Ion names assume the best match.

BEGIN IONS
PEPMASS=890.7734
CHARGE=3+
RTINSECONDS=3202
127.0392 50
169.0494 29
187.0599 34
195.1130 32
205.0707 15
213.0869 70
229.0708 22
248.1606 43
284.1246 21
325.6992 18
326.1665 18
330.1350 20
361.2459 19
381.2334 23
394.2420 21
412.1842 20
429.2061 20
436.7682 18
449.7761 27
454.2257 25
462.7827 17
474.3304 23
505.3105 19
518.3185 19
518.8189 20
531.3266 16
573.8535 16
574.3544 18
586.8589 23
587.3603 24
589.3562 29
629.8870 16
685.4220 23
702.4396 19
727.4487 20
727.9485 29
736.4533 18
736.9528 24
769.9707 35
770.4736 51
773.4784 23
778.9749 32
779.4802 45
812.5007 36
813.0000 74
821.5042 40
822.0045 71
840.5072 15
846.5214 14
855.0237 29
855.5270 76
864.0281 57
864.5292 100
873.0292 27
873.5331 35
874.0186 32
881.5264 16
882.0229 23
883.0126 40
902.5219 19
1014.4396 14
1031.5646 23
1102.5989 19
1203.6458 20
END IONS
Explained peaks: y2 = 248.1606, y3 = 361.2459, y4 = 474.3304, y5 = 589.3562, y6 = 702.4396, y7 = 773.4784, y8 = 902.5219, y9 = 1031.5646, y10 = 1102.5989, y11 = 1203.6458, b4 = 330.1350, b5 = 429.2061, b12 = 1014.4396, y6-NH3 = 685.4220, b5-NH3 = 412.1842
Proposed peptides:
- SAGNVGDEGGVAPDIQTAEEALDLITK, almost certain, 99%
PTMs: none | Share of listed intensity explained: 18% | Bonds covered: 13 of 26 | Source protein: Enolase (ENO, Q9HDT3) | Location: 204-230 | Peptide ends: one end was not made by the enzyme | Stretches of unproven order: S1-N4, G6-A12, P13-Q16, T26-K27

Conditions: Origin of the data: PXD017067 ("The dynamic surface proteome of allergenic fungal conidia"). Experimental condition: organism: Alternaria alternata; material: resting conidia. The digestion used trypsin. The mass spectrometer used for acquisition was Q Exactive.